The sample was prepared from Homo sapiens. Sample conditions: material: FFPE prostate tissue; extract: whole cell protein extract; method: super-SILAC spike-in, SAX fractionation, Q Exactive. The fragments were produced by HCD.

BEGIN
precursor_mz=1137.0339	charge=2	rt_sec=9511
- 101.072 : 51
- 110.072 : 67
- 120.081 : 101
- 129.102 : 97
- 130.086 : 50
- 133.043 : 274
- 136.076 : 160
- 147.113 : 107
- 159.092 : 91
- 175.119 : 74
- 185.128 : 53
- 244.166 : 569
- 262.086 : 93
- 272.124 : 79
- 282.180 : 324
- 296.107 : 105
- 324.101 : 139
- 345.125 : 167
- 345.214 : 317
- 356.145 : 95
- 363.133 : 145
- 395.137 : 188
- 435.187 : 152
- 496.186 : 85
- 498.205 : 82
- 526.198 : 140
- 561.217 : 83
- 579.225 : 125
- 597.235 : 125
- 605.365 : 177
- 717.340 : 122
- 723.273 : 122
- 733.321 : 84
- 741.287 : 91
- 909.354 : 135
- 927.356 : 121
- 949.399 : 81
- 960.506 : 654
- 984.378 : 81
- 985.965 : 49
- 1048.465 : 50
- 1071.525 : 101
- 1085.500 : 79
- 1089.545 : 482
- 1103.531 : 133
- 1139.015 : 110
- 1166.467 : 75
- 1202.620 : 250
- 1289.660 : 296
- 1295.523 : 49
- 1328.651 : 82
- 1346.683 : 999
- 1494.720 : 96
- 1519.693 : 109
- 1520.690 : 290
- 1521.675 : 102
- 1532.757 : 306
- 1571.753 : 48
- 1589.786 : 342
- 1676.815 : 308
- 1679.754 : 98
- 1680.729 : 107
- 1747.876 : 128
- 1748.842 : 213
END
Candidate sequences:
- TTC(cam)YASGWGSIEPEEFLTPK: firm
Elemental formula: C102H149N23O34S | Calculated monoisotopic mass: 2272.0358 Da | Error: +7.7 ppm | Intensity explained: 74% | Bonds covered: 14 of 19 | From protein: Prostate-specific antigen (KLK3, P07288) | Location: 150-169 | Neutral mass: 2272.053 Da | Order not shown by the fragments: T1-C3, P13-E15, F16-L17
Fragment assignments: 147.113 (y_1), 244.166 (y_2), 345.214 (y_3), 605.365 (y_5), 960.506 (y_8), 1089.545 (y_9), 1202.620 (y_10), 1289.660 (y_11), 1346.683 (y_12), 1532.757 (y_13), 1589.786 (y_14), 1676.815 (y_15), 363.133 (b_3), 526.198 (b_4), 597.235 (b_5), 741.287 (b_7), 927.356 (b_8), 984.378 (b_9), 129.102 (y_1-H2O), 130.086 (y_1-NH3), 1071.525 (y_9-H2O), 345.125 (b_3-H2O), 579.225 (b_5-H2O), 723.273 (b_7-H2O), 909.354 (b_8-H2O), 1295.523 (b_12-H2O), 498.205 (a_4), 262.086 (internal-TC(cam)), 296.107 (internal-C(cam)Y-CO), 324.101 (internal-C(cam)Y), 356.145 (internal-EPE), 395.137 (internal-C(cam)YA), 496.186 (internal-TC(cam)YA), 717.340 (internal-PEEFLT), 120.081 (imm F), 133.043 (imm C(cam)), 136.076 (imm Y), 159.092 (imm W)